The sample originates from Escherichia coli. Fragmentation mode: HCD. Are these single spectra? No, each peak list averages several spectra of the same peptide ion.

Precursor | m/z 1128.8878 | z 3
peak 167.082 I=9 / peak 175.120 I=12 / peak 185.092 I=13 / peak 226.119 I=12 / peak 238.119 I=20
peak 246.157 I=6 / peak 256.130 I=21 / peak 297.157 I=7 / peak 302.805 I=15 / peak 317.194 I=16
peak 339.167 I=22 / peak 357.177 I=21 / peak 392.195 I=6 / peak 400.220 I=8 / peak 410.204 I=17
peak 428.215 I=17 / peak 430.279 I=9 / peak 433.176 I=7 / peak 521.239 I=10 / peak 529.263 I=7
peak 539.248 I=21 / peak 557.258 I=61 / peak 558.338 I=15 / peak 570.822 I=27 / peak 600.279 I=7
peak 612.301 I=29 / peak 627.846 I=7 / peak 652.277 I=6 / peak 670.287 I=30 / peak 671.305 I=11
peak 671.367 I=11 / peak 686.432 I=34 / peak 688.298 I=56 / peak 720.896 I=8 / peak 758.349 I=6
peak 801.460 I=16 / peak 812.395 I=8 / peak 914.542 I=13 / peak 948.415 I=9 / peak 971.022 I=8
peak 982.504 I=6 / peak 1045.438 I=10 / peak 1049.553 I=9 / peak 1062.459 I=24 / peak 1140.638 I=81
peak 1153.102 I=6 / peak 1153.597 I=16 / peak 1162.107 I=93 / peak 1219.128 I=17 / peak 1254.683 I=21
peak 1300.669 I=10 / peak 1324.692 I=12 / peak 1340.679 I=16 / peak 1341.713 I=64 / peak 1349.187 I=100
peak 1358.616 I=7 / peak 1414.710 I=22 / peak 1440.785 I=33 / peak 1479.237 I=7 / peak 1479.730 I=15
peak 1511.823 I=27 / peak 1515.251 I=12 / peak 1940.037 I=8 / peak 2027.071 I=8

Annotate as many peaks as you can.
- 167.082: b2-H2O
- 175.120: y1
- 185.092: b2
- 226.119: int. PQ
- 238.119: b3-H2O
- 246.157: y2
- 256.130: b3
- 297.157: int. PQA
- 317.194: y3
- 339.167: b4-H2O
- 357.177: b4
- 400.220: a5
- 410.204: b5-H2O
- 428.215: b5
- 430.279: y4
- 433.176: int. TAEM
- 529.263: a6
- 539.248: b6-H2O
- 557.258: b6
- 558.338: y5
- 570.822: y10++
- 600.279: int. PYNPQ
- 627.846: y11++
- 670.287: b7-H2O
- 671.367: y12++
- 686.432: y6
- 688.298: b7
- 720.896: y13++
- 801.460: y7
- 914.542: y8
- 948.415: b9
- 1045.438: b10-NH3
- 1049.553: y21++
- 1062.459: b10
- 1140.638: y10
- 1153.102: y23-H2O++
- 1153.597: y23-NH3++
- 1162.107: y23++
- 1219.128: y24++
- 1254.683: y11
- 1300.669: y25++
- 1324.692: y12-NH3
- 1340.679: y26-NH3++
- 1341.713: y12
- 1349.187: y26++
- 1358.616: b13
- 1414.710: y27++
- 1440.785: y13
- 1479.237: y28++
- 1479.730: y28++ iso1
- 1511.823: y14
- 1940.037: y19
- 2027.071: y20

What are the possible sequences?
1. PSATAEMPYNPQASGGSNLAVSNPELDKQIAAR (very high)

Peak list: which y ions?
y1, y2, y3, y4, y5, y6, y7, y8, y10, y11, y12, y13, y14, y19, y20, y21, y23, y24, y25, y26, y27 and y28.

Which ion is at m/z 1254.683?
mz=1254.683; ion=y11; description=the last 11 residues (NPELDKQIAAR), charge 1+

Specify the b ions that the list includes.
b2, b3, b4, b5, b6, b7, b9, b10 and b13.